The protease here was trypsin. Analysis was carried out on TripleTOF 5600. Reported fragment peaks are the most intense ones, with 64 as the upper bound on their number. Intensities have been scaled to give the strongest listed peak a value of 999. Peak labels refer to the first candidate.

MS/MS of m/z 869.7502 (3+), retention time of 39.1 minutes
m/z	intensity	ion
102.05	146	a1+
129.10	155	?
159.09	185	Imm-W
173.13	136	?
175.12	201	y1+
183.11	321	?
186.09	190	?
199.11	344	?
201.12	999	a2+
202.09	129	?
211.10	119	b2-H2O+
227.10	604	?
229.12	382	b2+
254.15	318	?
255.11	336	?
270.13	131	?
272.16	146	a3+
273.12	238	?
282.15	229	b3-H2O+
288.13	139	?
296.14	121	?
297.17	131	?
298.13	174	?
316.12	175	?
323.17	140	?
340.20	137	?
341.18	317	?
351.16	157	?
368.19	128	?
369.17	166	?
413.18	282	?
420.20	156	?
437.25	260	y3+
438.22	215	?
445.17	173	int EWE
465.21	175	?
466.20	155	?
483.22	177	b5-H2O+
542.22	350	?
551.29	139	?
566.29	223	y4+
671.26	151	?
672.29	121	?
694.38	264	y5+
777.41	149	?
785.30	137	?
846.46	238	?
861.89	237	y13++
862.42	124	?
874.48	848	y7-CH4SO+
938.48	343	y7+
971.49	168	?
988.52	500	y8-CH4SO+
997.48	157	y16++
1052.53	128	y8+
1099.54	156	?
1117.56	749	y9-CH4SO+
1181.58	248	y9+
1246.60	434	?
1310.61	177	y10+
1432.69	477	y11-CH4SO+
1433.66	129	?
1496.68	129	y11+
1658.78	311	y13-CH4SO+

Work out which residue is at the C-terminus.
R, that is, arginine.

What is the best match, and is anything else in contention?
EVANSLASLPEWEENPM(+15.99)KEYVR
Posterior probability: 0.99
Could also be: -

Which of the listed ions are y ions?
y1, y3, y4, y5, y7, y8, y9, y10, y11, y13 and y16.

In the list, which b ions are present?
b2.

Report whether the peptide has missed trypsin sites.
missed=1; after K18.

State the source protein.
Peptidase M60 domain-containing protein (A0A5F9CVN8), residues 201 to 222.